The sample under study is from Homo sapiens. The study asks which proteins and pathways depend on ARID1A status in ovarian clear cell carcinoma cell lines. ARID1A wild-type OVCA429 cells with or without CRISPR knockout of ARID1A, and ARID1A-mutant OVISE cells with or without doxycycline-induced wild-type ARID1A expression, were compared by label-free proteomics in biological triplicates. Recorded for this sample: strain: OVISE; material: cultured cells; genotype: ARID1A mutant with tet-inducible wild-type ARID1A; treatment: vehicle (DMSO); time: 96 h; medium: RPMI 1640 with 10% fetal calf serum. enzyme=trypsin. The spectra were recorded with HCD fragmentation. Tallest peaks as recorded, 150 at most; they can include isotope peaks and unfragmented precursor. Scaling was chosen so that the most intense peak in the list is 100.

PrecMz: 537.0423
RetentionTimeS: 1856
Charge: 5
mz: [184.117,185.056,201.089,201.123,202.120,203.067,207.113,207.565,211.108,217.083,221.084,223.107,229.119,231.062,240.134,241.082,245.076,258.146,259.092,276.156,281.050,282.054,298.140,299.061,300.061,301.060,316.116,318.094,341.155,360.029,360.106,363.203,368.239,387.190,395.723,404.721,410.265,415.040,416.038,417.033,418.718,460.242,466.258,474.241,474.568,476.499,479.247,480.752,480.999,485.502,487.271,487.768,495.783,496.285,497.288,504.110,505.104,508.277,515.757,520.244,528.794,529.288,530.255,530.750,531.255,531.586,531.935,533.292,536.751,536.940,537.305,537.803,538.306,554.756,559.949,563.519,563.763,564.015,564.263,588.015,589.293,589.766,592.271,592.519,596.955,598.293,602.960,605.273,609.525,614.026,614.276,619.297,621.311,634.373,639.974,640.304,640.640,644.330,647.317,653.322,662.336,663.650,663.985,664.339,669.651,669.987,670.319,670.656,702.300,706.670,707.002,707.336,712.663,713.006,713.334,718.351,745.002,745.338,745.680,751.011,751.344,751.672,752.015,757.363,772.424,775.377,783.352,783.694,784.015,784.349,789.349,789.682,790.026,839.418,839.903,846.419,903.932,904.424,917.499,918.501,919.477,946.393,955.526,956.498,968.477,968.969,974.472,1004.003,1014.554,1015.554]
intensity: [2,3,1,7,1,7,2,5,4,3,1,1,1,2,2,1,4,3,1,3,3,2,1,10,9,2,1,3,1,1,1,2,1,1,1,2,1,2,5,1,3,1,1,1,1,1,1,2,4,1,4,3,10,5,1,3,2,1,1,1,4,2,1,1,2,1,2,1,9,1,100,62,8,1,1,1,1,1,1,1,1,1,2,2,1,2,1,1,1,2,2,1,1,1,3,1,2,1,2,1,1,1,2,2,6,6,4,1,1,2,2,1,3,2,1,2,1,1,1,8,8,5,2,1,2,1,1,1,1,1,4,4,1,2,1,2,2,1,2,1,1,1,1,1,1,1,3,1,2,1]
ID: EVSDDEAEEKEDKEEEKEKEEK 99%
Modified residues: none; Formula: C108H173N27O52; Precursor mass error: +1.1 ppm; Share of listed intensity explained: 18%; Species: Homo sapiens
Peak identities: 751.34 = y18 3+ iso1, 751.01 = y18 3+, 201.12 = a2, 669.65 = y16 3+, 669.99 = y16 3+ iso1, 211.11 = b2-H2O, 670.32 = y16 3+ iso2, 789.35 = y19 3+, 789.68 = y19 3+ iso1, 712.66 = y17 3+, 318.09 = int. SDD, 276.16 = y2, 258.15 = y2-H2O, 839.42 = y13 2+, 772.42 = y6-H2O, 903.93 = y14 2+, 460.24 = y7 2+, 644.33 = y5-H2O, 662.34 = y5, 360.11 = int. DDE, 670.66 = y16 3+ iso3, 298.14 = b3-H2O, 775.38 = y12 2+, 395.72 = y6 2+, 602.96 = y14 3+, 589.29 = y9 2+, 515.76 = y8-H2O 2+, 946.39 = b16 2+, 229.12 = b2, 559.95 = y13 3+, 387.19 = y3-H2O, 968.48 = y15 2+, 653.32 = y10 2+, 533.29 = y4, 919.48 = y7, 316.12 = int. DEA, 474.24 = y11 3+